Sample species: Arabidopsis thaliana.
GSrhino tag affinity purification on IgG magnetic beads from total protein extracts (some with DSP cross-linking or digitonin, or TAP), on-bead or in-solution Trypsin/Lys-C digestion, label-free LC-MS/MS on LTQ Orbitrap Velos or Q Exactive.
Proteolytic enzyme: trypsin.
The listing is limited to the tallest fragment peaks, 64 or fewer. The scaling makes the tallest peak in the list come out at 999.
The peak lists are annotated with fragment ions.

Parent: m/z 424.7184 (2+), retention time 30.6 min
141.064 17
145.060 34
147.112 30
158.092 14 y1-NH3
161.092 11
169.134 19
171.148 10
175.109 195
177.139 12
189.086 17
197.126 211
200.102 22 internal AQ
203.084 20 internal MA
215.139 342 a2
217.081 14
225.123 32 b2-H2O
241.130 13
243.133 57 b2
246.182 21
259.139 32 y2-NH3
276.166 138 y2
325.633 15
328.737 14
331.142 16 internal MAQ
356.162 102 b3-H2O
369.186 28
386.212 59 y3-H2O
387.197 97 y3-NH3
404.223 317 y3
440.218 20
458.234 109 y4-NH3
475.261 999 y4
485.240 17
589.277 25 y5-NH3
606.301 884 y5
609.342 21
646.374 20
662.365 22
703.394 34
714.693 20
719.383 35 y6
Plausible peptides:
* ELMAQTR (prob. 0.99)
Formula: C34H61N11O12S; Calculated monoisotopic mass: 847.4222 Da; Measured neutral mass: 847.422 Da; Order not shown by the fragments: T6-R7